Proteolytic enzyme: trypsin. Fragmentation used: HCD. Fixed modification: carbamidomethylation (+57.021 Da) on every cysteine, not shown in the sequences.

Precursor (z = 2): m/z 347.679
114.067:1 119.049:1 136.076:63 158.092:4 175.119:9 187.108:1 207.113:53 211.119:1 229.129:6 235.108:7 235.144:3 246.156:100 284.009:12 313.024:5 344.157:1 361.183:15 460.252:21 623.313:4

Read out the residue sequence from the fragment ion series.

With m/z 347.679 and charge 2+, the precursor has a neutral mass of 693.343 Da.

From the C-terminus, the y series, with water plus one proton (19.018) as its origin:
y1 175.119: +156.101 = R
y2 246.156: +71.037 = A
y3 361.183: +115.027 = D
y4 460.252: +99.069 = V
y5 623.313: +163.061 = Y
How far from the last y ion to MH+? 71.04 = A

Answer: the peptide is AYVDAR, with calculated mass 693.345 Da.

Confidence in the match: 0.99
Assigned peaks: {"y(2)": 246.156, "immonium Y": 136.076, "a(2)": 207.113, "y(4)": 460.252, "y(3)": 361.183, "y(1)": 175.119, "b(2)": 235.108, "y(2)-NH3": 229.129, "y(5)": 623.313, "y(1)-NH3": 158.092, "y(3)-NH3": 344.157}